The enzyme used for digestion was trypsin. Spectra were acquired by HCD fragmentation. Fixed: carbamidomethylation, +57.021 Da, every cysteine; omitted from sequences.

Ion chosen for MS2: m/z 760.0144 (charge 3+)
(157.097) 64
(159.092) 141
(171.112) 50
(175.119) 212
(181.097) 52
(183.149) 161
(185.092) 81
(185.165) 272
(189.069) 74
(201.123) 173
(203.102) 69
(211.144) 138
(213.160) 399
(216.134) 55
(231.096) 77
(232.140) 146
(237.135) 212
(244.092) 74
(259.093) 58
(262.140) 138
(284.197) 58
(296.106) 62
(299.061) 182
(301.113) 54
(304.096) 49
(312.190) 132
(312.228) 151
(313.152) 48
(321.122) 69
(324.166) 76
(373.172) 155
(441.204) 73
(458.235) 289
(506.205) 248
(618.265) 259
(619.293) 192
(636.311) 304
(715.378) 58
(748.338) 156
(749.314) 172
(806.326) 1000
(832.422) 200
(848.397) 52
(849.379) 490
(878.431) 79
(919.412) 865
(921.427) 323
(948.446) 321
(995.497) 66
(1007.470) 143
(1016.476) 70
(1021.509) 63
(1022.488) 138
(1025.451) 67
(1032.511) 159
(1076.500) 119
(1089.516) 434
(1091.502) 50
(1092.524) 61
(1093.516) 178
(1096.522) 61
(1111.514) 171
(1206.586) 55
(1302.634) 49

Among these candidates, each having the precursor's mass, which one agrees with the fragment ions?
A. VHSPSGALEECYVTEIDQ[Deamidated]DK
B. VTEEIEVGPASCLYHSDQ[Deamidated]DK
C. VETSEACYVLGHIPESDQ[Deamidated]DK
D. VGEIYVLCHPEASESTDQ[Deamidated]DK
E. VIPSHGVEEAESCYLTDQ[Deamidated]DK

Select A (VHSPSGALEECYVTEIDQ[Deamidated]DK).

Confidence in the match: probable
What each peak is: b2 at 237.135, y2 at 262.140, int PSGA at 313.152, b3 at 324.166, y3-H2O at 373.172, y4 at 506.205, y5 at 619.293, b7 at 636.311, y6 at 748.338, y7 at 849.379, b9 at 878.431, y8 at 948.446, b10 at 1007.470, y9-H2O at 1093.516, y9 at 1111.514